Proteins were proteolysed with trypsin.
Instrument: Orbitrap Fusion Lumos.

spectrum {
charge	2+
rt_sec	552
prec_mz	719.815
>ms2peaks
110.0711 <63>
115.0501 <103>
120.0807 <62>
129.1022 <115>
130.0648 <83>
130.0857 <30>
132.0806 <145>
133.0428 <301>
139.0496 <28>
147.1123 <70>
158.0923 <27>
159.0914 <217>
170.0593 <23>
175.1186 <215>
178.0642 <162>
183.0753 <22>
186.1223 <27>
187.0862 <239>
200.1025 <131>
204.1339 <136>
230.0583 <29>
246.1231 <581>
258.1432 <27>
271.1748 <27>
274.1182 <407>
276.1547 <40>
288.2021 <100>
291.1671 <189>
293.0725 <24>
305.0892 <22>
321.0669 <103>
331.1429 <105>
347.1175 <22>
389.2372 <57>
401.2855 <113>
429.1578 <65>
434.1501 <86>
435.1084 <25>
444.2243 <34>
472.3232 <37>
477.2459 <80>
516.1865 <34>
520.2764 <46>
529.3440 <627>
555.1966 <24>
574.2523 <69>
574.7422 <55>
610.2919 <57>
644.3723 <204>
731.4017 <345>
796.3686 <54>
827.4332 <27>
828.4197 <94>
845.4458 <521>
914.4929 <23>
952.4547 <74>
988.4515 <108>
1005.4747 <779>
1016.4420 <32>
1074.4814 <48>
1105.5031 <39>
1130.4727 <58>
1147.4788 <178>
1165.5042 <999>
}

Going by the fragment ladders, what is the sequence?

Precursor (2+) at m/z 719.815: neutral mass 1437.615 Da.

y ions, from the C-terminus, starting at water plus a proton (19.018):
y1 175.1186: +156.1008 = R
y2 288.2021: +113.0835 = L/I
y3 401.2855: +113.0834 = L/I
y4 472.3232: +71.0377 = A
y5 529.3440: +57.0208 = G
y6 644.3723: +115.0283 = D
y7 731.4017: +87.0294 = S
y8 845.4458: +114.0441 = N
y9 1005.4747: +160.0289 = C(+57.02)
y10 1165.5042: +160.0295 = C(+57.02)
Step from the last y ion to MH+: 273.12 = a gap that could be C(+57.02) + L/I, or S + W

b ions, from the N-terminus, starting at a proton (1.007):
b2 274.1182: +273.1109 = a gap that could be C(+57.02) + L/I, or S + W
b3 434.1501: +160.0319 = C(+57.02)

Together the steps give <gap 273.1109>C(+57.02)C(+57.02)NSDGALLR, with each open stretch written as its mass. Read L as L or I.

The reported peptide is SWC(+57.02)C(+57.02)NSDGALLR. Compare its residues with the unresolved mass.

273.1109 = SW (calculated 273.111)
Whole peptide: calculated 1437.613 Da, measured 1437.615.

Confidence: 0.99
Peak identities: 175.12 (y1), 288.20 (y2), 401.29 (y3), 472.32 (y4), 529.34 (y5), 644.37 (y6), 731.40 (y7), 845.45 (y8), 1005.47 (y9), 1165.50 (y10), 274.12 (b2), 434.15 (b3), 158.09 (y1-NH3), 271.17 (y2-NH3), 827.43 (y8-H2O), 828.42 (y8-NH3), 988.45 (y9-NH3), 574.25 (y10-H2O++), 574.74 (y10-NH3++), 246.12 (a2), 293.07 (int(C(+57.02)C(+57.02)-CO)), 321.07 (int(C(+57.02)C(+57.02))), 347.12 (int(WC(+57.02))), 435.11 (int(C(+57.02)C(+57.02)N)), 133.04 (imm C(cam)), 159.09 (imm W)